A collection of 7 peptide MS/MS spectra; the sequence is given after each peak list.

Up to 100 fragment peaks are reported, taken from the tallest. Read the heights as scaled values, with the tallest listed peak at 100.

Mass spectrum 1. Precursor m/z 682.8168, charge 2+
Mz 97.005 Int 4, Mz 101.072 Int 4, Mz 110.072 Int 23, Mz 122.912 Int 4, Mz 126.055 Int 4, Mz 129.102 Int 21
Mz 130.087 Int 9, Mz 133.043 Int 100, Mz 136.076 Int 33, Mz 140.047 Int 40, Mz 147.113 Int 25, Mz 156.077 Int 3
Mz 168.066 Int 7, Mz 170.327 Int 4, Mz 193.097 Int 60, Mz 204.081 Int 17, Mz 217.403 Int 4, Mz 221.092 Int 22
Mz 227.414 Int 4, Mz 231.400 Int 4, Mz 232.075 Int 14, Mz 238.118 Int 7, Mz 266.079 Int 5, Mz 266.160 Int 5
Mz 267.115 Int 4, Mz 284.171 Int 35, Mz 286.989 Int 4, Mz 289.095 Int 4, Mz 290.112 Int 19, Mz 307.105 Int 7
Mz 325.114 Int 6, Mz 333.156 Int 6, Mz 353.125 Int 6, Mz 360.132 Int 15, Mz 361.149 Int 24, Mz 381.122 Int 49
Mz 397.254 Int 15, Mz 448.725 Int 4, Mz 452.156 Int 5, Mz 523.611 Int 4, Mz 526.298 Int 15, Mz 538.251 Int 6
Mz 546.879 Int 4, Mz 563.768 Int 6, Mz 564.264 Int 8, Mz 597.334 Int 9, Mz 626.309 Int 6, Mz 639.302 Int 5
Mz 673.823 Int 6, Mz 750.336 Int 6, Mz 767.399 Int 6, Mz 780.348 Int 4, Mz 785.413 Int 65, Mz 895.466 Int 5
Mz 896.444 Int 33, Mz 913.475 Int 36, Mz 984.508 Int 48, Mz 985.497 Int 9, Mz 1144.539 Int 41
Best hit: GYC[Carbamidomethyl]AQTSAELHK [firm, 99%]
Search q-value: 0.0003
Observed mass: 1363.619 Da
Stretches of unproven order: G1-Y2, T6-S7
Peak labels: 101.072 -> imm. Q, 110.072 -> imm. H, 129.102 -> y1-H2O, 130.087 -> y1-NH3, 133.043 -> imm. C(cam), 136.076 -> imm. Y, 147.113 -> y1, 193.097 -> a2, 204.081 -> C[Carbamidomethyl]A-CO internal, 221.092 -> b2, 232.075 -> C[Carbamidomethyl]A internal, 266.160 -> y2-H2O, 284.171 -> y2, 353.125 -> a3, 360.132 -> C[Carbamidomethyl]AQ internal, 381.122 -> b3, 397.254 -> y3, 448.725 -> y8-NH3++, 452.156 -> b4, 526.298 -> y4, 563.768 -> y10-H2O++, 564.264 -> y10-NH3++, 597.334 -> y5, 767.399 -> y7-H2O, 785.413 -> y7, 895.466 -> y8-H2O, 896.444 -> y8-NH3, 913.475 -> y8, 984.508 -> y9, 1144.539 -> y10

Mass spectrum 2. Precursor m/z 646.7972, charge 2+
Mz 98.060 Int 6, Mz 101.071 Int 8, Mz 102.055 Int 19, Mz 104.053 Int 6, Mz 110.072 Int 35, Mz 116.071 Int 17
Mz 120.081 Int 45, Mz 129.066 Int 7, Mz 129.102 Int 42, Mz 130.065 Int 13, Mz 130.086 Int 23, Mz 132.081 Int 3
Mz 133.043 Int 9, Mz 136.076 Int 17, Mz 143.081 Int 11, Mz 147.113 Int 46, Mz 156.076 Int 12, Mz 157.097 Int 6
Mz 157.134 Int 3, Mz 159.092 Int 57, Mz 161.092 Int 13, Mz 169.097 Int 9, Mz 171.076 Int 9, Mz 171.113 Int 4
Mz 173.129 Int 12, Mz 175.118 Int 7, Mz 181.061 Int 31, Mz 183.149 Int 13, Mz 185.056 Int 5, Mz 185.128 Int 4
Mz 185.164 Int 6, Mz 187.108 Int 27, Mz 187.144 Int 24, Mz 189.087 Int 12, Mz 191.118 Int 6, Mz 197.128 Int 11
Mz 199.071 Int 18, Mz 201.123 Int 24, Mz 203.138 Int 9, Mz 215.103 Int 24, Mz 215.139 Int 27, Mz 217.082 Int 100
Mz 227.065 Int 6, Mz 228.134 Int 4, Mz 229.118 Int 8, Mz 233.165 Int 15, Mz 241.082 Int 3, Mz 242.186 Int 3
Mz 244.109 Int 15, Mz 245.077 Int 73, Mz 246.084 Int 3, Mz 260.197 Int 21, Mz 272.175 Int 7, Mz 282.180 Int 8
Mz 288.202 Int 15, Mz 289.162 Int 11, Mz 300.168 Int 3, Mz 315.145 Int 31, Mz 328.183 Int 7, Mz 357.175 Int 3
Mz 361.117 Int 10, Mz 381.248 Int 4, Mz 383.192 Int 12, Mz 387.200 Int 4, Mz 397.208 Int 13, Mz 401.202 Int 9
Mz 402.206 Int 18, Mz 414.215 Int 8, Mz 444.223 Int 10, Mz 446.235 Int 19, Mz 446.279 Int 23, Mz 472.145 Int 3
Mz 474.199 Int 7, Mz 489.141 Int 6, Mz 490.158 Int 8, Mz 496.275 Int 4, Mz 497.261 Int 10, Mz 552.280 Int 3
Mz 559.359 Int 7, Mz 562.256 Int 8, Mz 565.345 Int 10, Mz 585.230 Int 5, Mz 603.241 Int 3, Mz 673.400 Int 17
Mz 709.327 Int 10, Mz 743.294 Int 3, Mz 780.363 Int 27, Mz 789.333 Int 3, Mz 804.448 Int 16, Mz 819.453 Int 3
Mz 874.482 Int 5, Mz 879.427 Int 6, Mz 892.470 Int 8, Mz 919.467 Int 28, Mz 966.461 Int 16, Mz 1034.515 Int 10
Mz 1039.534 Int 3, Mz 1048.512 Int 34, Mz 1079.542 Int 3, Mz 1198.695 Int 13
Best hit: DEEDMNIWIK [firm, 99%]
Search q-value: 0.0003
Observed mass: 1291.580 Da
Stretches of unproven order: D1-E2
Peak labels: 102.055 -> imm. E, 104.053 -> imm. M, 129.102 -> y1-H2O, 130.086 -> y1-NH3, 147.113 -> y1, 159.092 -> imm. W, 217.082 -> a2, 227.065 -> b2-H2O, 242.186 -> y2-H2O, 245.077 -> b2, 260.197 -> y2, 361.117 -> DMN internal, 414.215 -> NIW internal, 446.279 -> y3, 474.199 -> DMNI internal, 489.141 -> b4, 490.158 -> EDMN internal, 559.359 -> y4, 673.400 -> y5, 804.448 -> y6, 919.467 -> y7, 1048.512 -> y8

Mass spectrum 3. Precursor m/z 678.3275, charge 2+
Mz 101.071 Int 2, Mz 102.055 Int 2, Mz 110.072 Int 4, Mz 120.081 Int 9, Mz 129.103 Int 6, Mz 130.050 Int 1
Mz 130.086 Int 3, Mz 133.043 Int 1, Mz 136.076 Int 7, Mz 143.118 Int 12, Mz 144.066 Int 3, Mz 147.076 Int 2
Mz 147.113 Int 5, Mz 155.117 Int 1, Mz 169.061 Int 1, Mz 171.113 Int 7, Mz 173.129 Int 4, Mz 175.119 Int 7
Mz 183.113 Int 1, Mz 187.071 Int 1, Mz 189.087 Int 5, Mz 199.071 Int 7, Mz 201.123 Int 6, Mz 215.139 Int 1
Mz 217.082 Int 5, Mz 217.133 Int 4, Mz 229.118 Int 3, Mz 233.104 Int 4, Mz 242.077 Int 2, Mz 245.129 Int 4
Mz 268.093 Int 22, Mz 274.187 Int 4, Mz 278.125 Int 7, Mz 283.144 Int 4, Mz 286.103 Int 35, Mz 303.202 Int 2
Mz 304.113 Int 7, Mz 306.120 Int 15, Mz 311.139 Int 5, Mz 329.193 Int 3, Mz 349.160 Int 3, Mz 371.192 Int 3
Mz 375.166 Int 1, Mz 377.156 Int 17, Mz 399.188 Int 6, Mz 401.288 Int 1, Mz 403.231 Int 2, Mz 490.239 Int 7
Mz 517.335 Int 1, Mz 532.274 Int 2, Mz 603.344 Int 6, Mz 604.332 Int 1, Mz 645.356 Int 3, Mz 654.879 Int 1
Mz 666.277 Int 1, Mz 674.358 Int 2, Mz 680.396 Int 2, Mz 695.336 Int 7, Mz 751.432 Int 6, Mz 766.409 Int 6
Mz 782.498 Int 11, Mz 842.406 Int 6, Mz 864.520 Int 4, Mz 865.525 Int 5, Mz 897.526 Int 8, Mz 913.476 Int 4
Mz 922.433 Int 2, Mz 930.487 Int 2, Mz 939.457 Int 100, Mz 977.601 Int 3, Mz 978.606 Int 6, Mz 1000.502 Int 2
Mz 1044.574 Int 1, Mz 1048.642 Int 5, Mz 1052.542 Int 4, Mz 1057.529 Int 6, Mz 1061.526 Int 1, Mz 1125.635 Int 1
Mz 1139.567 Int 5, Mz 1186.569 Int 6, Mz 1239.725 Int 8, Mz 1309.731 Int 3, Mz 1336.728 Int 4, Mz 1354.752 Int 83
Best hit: DTSLPFYEEVR [firm, 99%]
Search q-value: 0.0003
Observed mass: 1354.640 Da
Stretches of unproven order: D1-T2
Peak labels: 102.055 -> imm. E, 120.081 -> imm. F, 136.076 -> imm. Y, 175.119 -> y1, 189.087 -> a2, 199.071 -> b2-H2O, 217.082 -> b2, 274.187 -> y2, 286.103 -> b3-H2O, 304.113 -> b3, 399.188 -> b4-H2O, 403.231 -> y3, 532.274 -> y4, 666.277 -> PFYEE internal, 695.336 -> y5, 842.406 -> y6, 922.433 -> y7-NH3, 939.457 -> y7, 1052.542 -> y8, 1139.567 -> y9

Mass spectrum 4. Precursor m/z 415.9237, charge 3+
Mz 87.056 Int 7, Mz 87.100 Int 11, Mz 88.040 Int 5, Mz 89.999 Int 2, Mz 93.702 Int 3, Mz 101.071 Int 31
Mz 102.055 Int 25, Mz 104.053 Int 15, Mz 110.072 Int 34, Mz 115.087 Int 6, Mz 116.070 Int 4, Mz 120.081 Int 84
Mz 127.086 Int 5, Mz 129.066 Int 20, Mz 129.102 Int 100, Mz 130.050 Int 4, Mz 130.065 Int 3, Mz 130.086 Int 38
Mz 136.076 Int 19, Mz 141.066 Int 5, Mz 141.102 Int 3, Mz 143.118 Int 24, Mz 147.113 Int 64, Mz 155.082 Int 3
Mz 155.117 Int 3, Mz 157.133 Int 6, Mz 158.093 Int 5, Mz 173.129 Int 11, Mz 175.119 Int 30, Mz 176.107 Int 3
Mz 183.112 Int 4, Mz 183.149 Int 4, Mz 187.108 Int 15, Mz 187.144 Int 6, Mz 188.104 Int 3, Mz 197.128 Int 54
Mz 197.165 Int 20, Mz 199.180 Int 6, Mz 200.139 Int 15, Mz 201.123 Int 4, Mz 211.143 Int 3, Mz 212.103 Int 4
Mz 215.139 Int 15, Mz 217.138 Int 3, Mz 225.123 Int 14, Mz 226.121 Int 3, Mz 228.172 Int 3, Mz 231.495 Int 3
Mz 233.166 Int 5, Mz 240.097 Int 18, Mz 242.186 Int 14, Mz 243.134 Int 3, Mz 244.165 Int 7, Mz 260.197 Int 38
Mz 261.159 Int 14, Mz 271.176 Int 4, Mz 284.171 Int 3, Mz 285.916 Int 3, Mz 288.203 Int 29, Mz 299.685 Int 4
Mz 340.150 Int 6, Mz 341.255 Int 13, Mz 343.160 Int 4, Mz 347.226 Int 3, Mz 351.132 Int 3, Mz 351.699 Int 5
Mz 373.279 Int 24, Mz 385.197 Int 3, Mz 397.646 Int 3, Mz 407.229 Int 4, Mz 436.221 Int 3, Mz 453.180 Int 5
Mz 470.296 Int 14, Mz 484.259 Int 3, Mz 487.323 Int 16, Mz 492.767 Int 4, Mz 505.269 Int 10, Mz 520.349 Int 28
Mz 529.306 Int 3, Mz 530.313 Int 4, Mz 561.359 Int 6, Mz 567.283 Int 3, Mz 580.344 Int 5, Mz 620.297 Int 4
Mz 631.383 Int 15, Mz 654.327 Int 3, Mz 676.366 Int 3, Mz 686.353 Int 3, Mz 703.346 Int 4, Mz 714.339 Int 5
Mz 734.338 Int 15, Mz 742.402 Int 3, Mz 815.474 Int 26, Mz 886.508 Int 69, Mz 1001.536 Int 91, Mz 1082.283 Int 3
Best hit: KVLEQQFLLK [firm, 99%]
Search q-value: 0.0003
Observed mass: 1244.749 Da
Stretches of unproven order: K1-V2
Peak labels: 101.071 -> imm. Q, 102.055 -> imm. E, 120.081 -> imm. F, 129.102 -> y1-H2O, 130.086 -> y1-NH3, 147.113 -> y1, 187.144 -> y3++, 211.143 -> b2-NH3, 228.172 -> b2, 242.186 -> y2-H2O, 260.197 -> y2, 299.685 -> b5++, 341.255 -> b3, 373.279 -> y3, 470.296 -> b4, 520.349 -> y4, 580.344 -> b5-H2O, 631.383 -> y5-NH3

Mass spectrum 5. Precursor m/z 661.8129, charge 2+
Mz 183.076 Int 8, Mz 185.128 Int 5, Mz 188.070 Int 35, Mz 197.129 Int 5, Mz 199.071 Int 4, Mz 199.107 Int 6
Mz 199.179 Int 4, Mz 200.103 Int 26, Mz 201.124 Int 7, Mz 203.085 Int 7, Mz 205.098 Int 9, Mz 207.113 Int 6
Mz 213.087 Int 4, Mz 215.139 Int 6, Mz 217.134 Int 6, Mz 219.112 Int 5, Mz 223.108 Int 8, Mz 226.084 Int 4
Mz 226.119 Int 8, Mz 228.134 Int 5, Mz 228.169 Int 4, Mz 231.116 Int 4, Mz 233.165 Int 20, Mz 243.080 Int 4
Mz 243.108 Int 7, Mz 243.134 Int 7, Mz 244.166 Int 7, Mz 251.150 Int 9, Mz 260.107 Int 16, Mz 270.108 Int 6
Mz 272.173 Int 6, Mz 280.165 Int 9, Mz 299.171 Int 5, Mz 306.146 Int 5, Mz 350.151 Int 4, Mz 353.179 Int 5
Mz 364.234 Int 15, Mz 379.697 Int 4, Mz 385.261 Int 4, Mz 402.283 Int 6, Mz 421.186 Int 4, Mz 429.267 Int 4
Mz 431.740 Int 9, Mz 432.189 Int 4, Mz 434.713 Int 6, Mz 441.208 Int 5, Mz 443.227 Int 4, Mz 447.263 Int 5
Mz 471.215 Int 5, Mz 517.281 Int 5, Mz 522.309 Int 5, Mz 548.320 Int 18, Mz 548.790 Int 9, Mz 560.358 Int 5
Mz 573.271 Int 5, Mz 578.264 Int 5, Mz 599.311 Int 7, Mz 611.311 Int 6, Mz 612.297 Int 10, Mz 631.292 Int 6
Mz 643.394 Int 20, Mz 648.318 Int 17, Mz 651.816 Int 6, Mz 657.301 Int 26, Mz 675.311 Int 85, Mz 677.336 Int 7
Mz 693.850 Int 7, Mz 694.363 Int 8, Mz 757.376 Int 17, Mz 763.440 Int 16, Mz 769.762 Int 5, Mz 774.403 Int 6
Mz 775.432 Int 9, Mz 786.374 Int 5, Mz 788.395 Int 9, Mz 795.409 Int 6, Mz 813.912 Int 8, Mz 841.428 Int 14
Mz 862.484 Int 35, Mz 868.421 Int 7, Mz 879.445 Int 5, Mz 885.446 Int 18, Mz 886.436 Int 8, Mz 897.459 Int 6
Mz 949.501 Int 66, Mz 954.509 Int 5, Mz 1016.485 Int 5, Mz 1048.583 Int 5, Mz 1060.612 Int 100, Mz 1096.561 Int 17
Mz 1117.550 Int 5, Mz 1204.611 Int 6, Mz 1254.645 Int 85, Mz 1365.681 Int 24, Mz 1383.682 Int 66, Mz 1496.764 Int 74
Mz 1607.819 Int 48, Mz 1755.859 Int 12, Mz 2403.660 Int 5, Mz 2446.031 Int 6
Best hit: AMFANLPQSGTW [good, 90%]
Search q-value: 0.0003
Observed mass: 1321.611 Da
Stretches of unproven order: A1-M2, A4-N5, Q8-G10
Peak labels: 203.085 -> b2, 205.098 -> y1, 306.146 -> y2, 350.151 -> b3, 432.189 -> y4-H2O, 578.264 -> y5, 631.292 -> b6-NH3, 648.318 -> b6, 657.301 -> y6-H2O, 675.311 -> y6, 788.395 -> y7

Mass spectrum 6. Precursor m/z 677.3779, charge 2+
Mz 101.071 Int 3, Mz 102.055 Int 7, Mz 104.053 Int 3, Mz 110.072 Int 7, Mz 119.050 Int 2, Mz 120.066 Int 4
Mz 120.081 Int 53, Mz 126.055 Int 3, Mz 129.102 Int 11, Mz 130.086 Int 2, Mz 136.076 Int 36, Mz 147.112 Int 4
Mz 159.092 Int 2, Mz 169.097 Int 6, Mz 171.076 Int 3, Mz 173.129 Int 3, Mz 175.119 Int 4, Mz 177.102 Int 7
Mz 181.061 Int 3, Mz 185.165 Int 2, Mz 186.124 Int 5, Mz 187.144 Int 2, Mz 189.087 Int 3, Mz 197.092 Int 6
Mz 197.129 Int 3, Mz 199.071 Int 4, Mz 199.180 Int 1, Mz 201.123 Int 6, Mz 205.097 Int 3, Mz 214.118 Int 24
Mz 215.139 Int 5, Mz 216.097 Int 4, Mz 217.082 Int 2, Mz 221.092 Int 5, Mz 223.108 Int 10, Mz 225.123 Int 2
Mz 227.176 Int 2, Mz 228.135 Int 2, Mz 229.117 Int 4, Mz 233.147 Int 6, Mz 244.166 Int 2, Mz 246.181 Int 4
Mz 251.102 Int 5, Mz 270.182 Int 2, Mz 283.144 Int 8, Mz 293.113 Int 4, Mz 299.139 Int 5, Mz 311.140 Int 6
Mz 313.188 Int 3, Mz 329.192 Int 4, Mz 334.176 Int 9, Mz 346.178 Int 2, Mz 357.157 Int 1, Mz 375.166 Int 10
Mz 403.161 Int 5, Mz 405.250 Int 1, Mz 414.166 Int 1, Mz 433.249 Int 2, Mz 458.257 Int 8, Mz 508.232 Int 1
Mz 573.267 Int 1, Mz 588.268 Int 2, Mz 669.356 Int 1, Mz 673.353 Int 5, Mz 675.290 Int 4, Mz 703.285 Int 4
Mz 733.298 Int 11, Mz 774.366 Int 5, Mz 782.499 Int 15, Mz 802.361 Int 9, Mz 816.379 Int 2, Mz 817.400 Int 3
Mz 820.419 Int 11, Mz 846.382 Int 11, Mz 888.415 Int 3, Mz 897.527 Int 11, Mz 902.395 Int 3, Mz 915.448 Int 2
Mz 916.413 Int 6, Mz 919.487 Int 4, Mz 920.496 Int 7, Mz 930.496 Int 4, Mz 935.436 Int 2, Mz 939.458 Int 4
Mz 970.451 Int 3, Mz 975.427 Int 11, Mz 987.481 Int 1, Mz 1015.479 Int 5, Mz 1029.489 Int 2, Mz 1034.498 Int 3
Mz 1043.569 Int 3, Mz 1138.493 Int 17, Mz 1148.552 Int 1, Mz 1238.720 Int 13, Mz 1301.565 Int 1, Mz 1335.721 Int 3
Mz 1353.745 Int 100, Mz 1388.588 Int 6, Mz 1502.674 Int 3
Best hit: DLIDDALLRPGR [good, 90%]
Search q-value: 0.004
Observed mass: 1352.741 Da
Stretches of unproven order: I3-D4, A6-R9, P10-G11
Peak labels: 175.119 -> y1, 201.123 -> a2, 229.117 -> b2, 329.192 -> y3, 782.499 -> y7, 897.527 -> y8, 1238.720 -> y11, 1353.745 -> p

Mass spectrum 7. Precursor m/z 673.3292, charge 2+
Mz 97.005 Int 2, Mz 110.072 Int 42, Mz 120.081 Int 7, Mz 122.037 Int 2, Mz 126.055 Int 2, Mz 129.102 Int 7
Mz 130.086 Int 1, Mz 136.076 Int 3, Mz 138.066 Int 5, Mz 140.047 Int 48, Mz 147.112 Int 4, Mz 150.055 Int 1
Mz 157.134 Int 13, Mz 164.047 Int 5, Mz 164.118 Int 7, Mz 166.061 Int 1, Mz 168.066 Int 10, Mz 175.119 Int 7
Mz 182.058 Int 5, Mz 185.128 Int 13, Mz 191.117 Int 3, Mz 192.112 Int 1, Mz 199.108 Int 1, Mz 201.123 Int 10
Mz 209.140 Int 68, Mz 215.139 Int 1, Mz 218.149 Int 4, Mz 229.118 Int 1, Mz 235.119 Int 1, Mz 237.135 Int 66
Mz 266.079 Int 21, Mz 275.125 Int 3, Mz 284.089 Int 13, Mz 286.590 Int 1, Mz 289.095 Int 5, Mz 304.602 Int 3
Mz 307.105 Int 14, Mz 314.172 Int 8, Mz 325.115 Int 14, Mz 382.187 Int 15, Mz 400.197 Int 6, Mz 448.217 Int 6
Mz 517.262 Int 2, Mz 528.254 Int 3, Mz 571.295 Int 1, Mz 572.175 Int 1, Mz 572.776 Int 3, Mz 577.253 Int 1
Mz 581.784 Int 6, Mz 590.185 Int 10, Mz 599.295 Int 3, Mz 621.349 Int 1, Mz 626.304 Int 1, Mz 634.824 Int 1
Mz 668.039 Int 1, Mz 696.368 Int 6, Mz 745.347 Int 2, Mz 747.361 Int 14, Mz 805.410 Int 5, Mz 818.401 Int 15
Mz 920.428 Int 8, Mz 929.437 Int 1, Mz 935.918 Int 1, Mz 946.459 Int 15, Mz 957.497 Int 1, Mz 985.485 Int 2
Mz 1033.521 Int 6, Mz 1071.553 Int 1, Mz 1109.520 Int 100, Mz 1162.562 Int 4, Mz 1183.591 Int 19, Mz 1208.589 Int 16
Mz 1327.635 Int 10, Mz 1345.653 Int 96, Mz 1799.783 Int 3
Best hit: HVYQAGLESGER [firm, 99%]
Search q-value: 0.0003
Observed mass: 1344.644 Da
Stretches of unproven order: G6-L7, G10-E11
Peak labels: 110.072 -> imm. H, 136.076 -> imm. Y, 175.119 -> y1, 209.140 -> a2, 237.135 -> b2, 382.187 -> b3-H2O, 400.197 -> b3, 448.217 -> y4, 528.254 -> b4, 571.295 -> a5, 577.253 -> y5, 599.295 -> b5, 747.361 -> y7, 818.401 -> y8, 929.437 -> y9-NH3, 946.459 -> y9, 985.485 -> b9, 1109.520 -> y10, 1208.589 -> y11, 1345.653 -> p

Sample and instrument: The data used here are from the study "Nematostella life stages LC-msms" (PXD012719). The sample is from Nematostella vectensis. Protease used: trypsin. The measurements were made on Q Exactive. Processing: isotope clusters collapsed and converted to charge 1; other peaks left as measured.